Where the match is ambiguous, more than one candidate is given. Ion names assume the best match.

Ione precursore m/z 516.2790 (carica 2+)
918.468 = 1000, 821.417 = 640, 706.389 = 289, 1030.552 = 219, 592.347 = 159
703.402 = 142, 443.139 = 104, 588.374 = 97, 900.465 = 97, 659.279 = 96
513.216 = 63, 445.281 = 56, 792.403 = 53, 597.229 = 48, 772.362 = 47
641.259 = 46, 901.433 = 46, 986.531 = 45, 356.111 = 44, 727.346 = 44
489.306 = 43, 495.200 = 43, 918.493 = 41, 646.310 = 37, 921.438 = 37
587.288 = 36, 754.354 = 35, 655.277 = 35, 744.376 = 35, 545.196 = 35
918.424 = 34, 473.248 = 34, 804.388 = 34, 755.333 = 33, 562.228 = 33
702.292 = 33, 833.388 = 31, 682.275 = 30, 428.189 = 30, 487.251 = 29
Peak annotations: 445.281 [y4] | 587.288 [b5] | 592.347 [y5] | 659.279 [int PDNFGQ] | 706.389 [y6] | 754.354 [b7-H2O] | 755.333 [b7-NH3] | 772.362 [b7] | 804.388 [y7-NH3] | 821.417 [y7] | 900.465 [y8-H2O] | 901.433 [y8-NH3] | 918.468 [y8]
Best candidate: LPDNFGQLK [confident]
Mods: none
Precursor error: -1.3 ppm
Share of listed intensity explained: 64%
Backbone bonds with an ion: 6 of 8
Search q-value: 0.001
Measured neutral mass: 1030.543 Da
Stretches of unproven order: G6-Q7, L8-K9

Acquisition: The biological material was derived from Adineta vaga. The sample: material: whole animal soluble protein extract. The proteins had been digested by trypsin. Recorded on timsTOF Pro.